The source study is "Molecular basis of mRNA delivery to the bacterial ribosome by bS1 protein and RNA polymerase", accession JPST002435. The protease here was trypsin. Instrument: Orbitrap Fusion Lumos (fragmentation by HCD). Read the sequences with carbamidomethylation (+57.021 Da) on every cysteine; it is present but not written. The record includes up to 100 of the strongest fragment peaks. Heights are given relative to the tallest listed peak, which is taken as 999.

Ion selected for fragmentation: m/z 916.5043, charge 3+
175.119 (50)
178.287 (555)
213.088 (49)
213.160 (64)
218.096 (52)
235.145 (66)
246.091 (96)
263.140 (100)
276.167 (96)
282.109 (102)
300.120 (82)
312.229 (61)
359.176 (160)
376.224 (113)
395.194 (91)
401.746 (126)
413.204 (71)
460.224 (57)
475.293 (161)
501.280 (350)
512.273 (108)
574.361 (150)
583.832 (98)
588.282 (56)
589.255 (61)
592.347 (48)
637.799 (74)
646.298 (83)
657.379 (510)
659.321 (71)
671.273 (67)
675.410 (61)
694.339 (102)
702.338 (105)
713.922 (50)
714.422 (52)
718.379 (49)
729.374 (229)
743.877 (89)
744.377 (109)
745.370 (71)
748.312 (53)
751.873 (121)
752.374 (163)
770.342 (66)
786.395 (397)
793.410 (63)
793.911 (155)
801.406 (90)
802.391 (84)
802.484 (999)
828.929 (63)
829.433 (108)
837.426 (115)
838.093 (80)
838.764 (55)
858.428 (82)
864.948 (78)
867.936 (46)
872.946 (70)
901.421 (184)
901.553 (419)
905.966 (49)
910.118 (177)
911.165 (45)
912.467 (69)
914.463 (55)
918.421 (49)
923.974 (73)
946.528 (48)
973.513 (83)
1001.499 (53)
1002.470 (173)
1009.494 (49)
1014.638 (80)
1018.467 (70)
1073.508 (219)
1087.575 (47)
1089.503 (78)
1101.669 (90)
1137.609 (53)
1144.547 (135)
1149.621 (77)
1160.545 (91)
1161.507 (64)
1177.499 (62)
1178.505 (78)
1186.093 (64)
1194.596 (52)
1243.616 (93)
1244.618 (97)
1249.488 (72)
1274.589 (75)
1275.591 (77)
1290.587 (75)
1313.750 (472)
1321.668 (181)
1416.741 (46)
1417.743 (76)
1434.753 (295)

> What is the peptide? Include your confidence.
YVLVVTSTTGQGDLPDSIVPLFQGIK
Assignment confidence: 99%

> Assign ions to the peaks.
a2 (235.145); b2 (263.140); int(PDS-H2O) (282.109); int(PDS) (300.120); int(VLV) (312.229); b3 (376.224); y7(2+) (401.746); int(LPDS) (413.204); b4 (475.293); int(PDSIV) (512.273); b5 (574.361); y5 (592.347); y12(2+) (657.379); b6 (675.410); y13(2+) (713.922); y13(2+) isotope (714.422); y7 (802.484); y8 (901.553); b9-H2O (946.528); y9 (1014.638); y21(2+) (1087.575); y10 (1101.669); b11 (1149.621); y12 (1313.750); b13 (1321.668); b14-H2O (1416.741); b14-H2O isotope (1417.743); b14 (1434.753)
Likely also present: NMITGAAQM(ox)DGAILVVAATDGPMPQTR [z=3] - y1 (175.119); b2 (246.091); y2 (276.167); b3 (359.176); b4 (460.224); y4 (501.280); b6 (588.282); b7 (659.321); y6 (729.374); y7 (786.395); y8 (901.421); y9 (1002.470); y10 (1073.508); y11 (1144.547); b12 (1177.499); y12 (1243.616); b13 (1290.587)